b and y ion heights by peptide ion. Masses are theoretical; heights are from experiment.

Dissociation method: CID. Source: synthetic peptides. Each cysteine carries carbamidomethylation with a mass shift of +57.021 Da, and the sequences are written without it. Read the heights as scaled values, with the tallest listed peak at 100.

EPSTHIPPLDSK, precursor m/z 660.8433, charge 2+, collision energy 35
227.103 1 b_2+
234.145 52 y_2+
314.135 1 b_3+
328.684 1 y_6++
333.166 1 b_6++
349.172 6 y_3+
385.226 2 y_7++
415.182 3 b_4+
430.219 1 b_8++
453.756 7 y_8++
462.256 3 y_4+
504.280 6 y_9++
547.796 38 y_10++
552.241 8 b_5+
559.309 14 y_5+
587.791 6 b_11++
596.322 100 y_11++
656.361 15 y_6+
665.325 2 b_6+
762.378 4 b_7+
769.445 20 y_7+
859.431 1 b_8+
906.504 10 y_8+
972.515 2 b_9+
1007.552 5 y_9+
1087.542 29 b_10+
1094.584 3 y_10+
1174.574 3 b_11+
1191.637 1 y_11+

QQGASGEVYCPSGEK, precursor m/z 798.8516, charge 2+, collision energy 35
257.124 3 b_2+
276.155 1 y_2+
314.146 1 b_3+
333.177 5 y_3+
385.183 3 b_4+
420.209 4 y_4+
470.216 1 y_8++
472.215 2 b_5+
517.262 70 y_5+
529.237 1 b_6+
534.737 1 y_9++
563.248 1 y_10++
606.764 4 y_11++
642.282 9 y_12++
658.279 3 b_7+
670.793 7 y_13++
677.292 82 y_6+
734.822 4 y_14++
757.348 8 b_8+
840.356 100 y_7+
920.411 10 b_9+
939.424 58 y_8+
1068.467 16 y_9+
1080.442 9 b_10+
1125.488 40 y_10+
1177.494 1 b_11+
1212.520 40 y_11+
1264.526 1 b_12+
1283.557 4 y_12+
1321.548 1 b_13+
1340.579 22 y_13+
1450.590 2 b_14+
1468.637 1 y_14+

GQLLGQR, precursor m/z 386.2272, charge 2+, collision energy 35
175.119 45 y_1+
186.087 63 b_2+
237.145 2 y_4++
293.687 13 y_5++
299.171 75 b_3+
303.178 19 y_2+
357.716 36 y_6++
360.199 88 y_3+
412.255 47 b_4+
469.277 11 b_5+
473.283 99 y_4+
586.367 100 y_5+
597.336 17 b_6+
714.426 1 y_6+

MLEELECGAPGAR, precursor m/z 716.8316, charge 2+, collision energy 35
245.132 3 b_2+
246.156 1 y_2+
303.178 1 y_3+
344.663 1 y_7++
374.174 4 b_3+
400.230 100 y_4+
409.185 1 y_8++
465.727 1 y_9++
471.267 10 y_5+
503.217 6 b_4+
528.289 21 y_6+
530.248 1 y_10++
594.769 7 y_11++
616.301 9 b_5+
651.311 2 y_12++
688.320 28 y_7+
745.344 9 b_6+
817.362 30 y_8+
905.374 10 b_7+
930.446 13 y_9+
962.396 7 b_8+
1033.433 78 b_9+
1059.489 9 y_10+
1130.486 2 b_10+
1187.507 1 b_11+
1188.531 7 y_11+
1258.544 4 b_12+
1301.615 1 y_12+

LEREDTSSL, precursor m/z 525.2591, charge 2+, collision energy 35
219.134 52 y_2+
243.134 9 b_2+
306.166 12 y_3+
399.235 13 b_3+
404.196 1 y_7++
407.214 16 y_4+
416.196 7 b_7++
459.712 82 b_8++
468.717 5 y_8++
528.278 1 b_4+
643.305 21 b_5+
651.283 4 y_6+
744.352 44 b_6+
807.384 21 y_7+
831.384 100 b_7+
918.416 57 b_8+
936.427 6 y_8+

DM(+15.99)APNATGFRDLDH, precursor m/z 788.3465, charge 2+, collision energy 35
263.070 8 b_2+
271.104 7 y_2+
334.107 7 b_3+
384.188 10 y_3+
430.206 1 y_7++
431.159 1 b_4+
499.215 6 y_4+
516.249 2 y_9++
539.243 1 b_10++
545.202 2 b_5+
573.270 3 y_10++
616.240 8 b_6+
621.797 100 y_11++
653.298 5 b_12++
655.316 12 y_5+
657.315 35 y_12++
710.812 6 b_13++
717.287 10 b_7+
730.833 65 y_13++
774.309 3 b_8+
802.384 5 y_6+
859.406 35 y_7+
921.377 2 b_9+
960.453 28 y_8+
1031.490 13 y_9+
1077.478 8 b_10+
1145.533 6 y_10+
1192.505 15 b_11+
1242.586 37 y_11+
1305.589 20 b_12+
1313.623 5 y_12+
1420.616 45 b_13+

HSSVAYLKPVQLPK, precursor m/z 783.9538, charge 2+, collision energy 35
225.098 5 b_2+
244.166 16 y_2+
312.130 3 b_3+
357.250 10 y_3+
405.266 1 y_7++
411.199 9 b_4+
482.236 23 b_5+
485.308 6 y_4+
541.803 1 b_10++
543.340 1 y_9++
578.858 2 y_10++
584.377 5 y_5+
628.392 6 y_11++
645.299 45 b_6+
662.375 26 b_12++
671.908 35 y_12++
681.429 100 y_6+
710.901 7 b_13++
715.424 55 y_13++
758.383 67 b_7+
809.524 56 y_7+
886.478 40 b_8+
922.608 51 y_8+
983.531 3 b_9+
1082.599 16 b_10+
1085.672 60 y_9+
1156.709 53 y_10+
1210.658 19 b_11+
1255.777 18 y_11+
1323.742 84 b_12+
1342.809 42 y_12+
1420.795 5 b_13+
1429.841 8 y_13+

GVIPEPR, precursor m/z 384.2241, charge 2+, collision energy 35
157.097 2 b_2+
175.119 1 y_1+
249.637 8 y_4++
270.181 47 b_3+
272.172 1 y_2+
306.179 24 y_5++
355.713 1 y_6++
367.234 1 b_4+
401.214 1 y_3+
496.277 1 b_5+
498.267 100 y_4+
593.329 1 b_6+
611.351 5 y_5+

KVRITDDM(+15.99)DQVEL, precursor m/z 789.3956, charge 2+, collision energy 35
228.171 1 b_2+
261.145 1 y_2+
357.219 2 b_6++
360.213 1 y_3+
384.272 3 b_3+
488.250 6 b_8++
488.271 6 y_4+
497.356 3 b_4+
545.763 5 b_9++
598.404 4 b_5+
603.298 3 y_5+
609.793 15 b_10++
659.327 64 b_11++
675.814 2 y_11++
713.430 22 b_6+
723.848 100 b_12++
750.334 9 y_6+
828.457 25 b_7+
865.361 4 y_7+
975.493 4 b_8+
980.388 1 y_8+
1081.435 1 y_9+
1090.520 27 b_9+
1194.519 2 y_10+
1218.578 5 b_10+
1317.647 7 b_11+
1350.621 2 y_11+
1446.689 1 b_12+
1449.689 2 y_12+

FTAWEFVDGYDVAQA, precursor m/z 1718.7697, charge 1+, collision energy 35
503.246 1 y_5+
635.282 4 b_5+
666.309 1 y_6+
723.331 5 y_7+
782.351 8 b_6+
838.358 14 y_8+
881.419 11 b_7+
937.426 5 y_9+
996.446 28 b_8+
1053.468 6 b_9+
1084.495 13 y_10+
1213.537 8 y_11+
1216.531 68 b_10+
1331.558 44 b_11+
1399.616 18 y_12+
1430.626 99 b_12+
1470.654 6 y_13+
1501.663 77 b_13+
1629.722 100 b_14+